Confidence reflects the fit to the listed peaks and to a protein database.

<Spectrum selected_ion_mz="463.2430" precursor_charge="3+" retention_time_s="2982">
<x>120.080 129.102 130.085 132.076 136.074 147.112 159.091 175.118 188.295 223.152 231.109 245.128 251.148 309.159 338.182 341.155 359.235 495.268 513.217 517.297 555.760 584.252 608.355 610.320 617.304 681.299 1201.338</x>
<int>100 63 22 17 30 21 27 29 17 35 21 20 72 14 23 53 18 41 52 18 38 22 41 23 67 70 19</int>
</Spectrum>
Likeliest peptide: HIPFIVPFM(ox)DR (confidence 0.99)
PTMs: oxidation on M9 | Theoretical neutral mass: 1386.7118 Da | Error: -3.4 ppm | Explained intensity: 57% | Bonds covered: 6 of 10 | Source protein: E3 ubiquitin-protein ligase etc-1 (etc-1, O17736) | Protein positions: 596-606 | Measured neutral mass: 1386.707 Da | Residues whose order the peaks leave open: H1-I2, P3-F4, F8-D10
Fragment annotation: 120.080 immonium F | 175.118 y1+ | 223.152 a2+ | 245.128 int PF | 251.148 b2+ | 341.155 y5++ | 495.268 b4+ | 584.252 y4+ | 608.355 b5+ | 617.304 y5-CH4SO+ | 681.299 y5+

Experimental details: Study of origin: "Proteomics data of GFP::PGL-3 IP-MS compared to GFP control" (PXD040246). Species of origin: Caenorhabditis elegans. Proteins were cut into peptides with trypsin. Acquisition: HCD on Orbitrap Exploris 480.